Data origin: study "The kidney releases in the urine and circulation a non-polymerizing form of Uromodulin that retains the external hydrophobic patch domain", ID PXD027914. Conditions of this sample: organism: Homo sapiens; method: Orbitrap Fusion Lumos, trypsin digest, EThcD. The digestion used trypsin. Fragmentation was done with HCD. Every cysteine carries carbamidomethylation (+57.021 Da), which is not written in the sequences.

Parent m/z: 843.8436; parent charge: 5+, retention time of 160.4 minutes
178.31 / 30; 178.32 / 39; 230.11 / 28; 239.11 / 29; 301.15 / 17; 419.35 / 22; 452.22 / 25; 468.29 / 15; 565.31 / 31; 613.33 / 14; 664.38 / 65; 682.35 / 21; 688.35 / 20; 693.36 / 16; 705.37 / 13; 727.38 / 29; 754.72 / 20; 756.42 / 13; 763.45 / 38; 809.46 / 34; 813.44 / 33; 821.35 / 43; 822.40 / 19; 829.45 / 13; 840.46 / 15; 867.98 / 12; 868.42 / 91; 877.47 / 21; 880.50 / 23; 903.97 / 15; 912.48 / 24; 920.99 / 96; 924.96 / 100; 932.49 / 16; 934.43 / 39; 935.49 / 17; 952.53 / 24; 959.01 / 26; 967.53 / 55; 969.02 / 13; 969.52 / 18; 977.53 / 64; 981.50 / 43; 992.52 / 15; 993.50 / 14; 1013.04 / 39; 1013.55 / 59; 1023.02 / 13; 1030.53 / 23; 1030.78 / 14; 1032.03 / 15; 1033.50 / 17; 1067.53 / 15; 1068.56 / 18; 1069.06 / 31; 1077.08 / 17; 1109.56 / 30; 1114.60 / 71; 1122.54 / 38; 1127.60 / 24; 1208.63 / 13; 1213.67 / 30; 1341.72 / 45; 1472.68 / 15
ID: THNVLVVDDEPKLCDLLTQALSQNGIQVFSAGNGLHALK (firm)
Molecular formula: C184H300N52O59S
Intensity explained: 72%
Order taken from the database: T1-H2, N3-V4, P11-D15, G25-I26, G32-L35, H36-K39
Annotated peaks: 468.29 -> y4; 809.46 -> y8; 880.50 -> y9 +A; 967.53 -> y10 +S; 1114.60 -> y11 +F; 1213.67 -> y12 +V; 1341.72 -> y13 +Q; 756.42 -> y15++ +GI; 813.44 -> y16++ +N; 877.47 -> y17++ +Q; 920.99 -> y18++ +S; 977.53 -> y19++ +L; 1013.04 -> y20++ +A; 1077.08 -> y21++ +Q; 1127.60 -> y22++ +T; 239.11 -> b2 +TH; 452.22 -> b4 +NV; 565.31 -> b5 +L; 664.38 -> b6 +V; 763.45 -> b7 +V; 993.50 -> b9 +DD; 1122.54 -> b10 +E; 868.42 -> b15++; 924.96 -> b16++ +L; 981.50 -> b17++ +L; 1032.03 -> b18++ +T; 688.35 -> b18+++; 754.72 -> b20+++ +QA; 912.48 -> y18-NH3++; 969.02 -> y19-NH3++; 1068.56 -> y21-NH3++; 1023.02 -> b18-H2O++; 230.11 -> TQ internal; 301.15 -> TQA internal; 727.38 -> PKLCDL internal; 969.52 -> y19-NH3++ isotope; 1013.55 -> y20++ isotope; 1069.06 -> y21-NH3++ isotope